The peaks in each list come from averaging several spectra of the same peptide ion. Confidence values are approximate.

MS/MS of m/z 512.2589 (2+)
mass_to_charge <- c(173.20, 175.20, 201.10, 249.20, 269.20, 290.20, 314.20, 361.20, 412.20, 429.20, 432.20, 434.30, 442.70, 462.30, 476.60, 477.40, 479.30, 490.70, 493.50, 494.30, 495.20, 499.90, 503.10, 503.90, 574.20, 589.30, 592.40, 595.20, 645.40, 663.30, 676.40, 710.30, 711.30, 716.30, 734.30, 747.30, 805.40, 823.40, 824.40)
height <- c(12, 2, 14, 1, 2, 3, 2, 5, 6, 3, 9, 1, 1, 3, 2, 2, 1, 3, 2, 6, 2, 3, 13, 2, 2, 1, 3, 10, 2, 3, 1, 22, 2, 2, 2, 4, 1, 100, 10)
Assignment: TVIDYAADR
Est. probability: 0.99
Modified residues: none | Elemental formula: C44H70N12O16 | Calculated mass: 1022.5033 Da | Bond coverage: 6 of 8 | From protein: Ribonucleoside-diphosphate reductase large chain (cdc22, P36602)
Annotated peaks: 173.20 [a2]; 201.10 [b2]; 290.20 [y2]; 314.20 [b3]; 361.20 [y3]; 429.20 [b4]; 432.20 [y4]; 503.10 [precursor-H2O^2]; 592.40 [b5]; 595.20 [y5]; 663.30 [b6]; 710.30 [y6]; 711.30 [y6 M+1]; 823.40 [y7]; 824.40 [y7 M+1]

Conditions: The origin of the sample is Schizosaccharomyces pombe. Spectra were acquired by CID fragmentation. Low-resolution MS/MS; allow 0.5 m/z on fragment masses.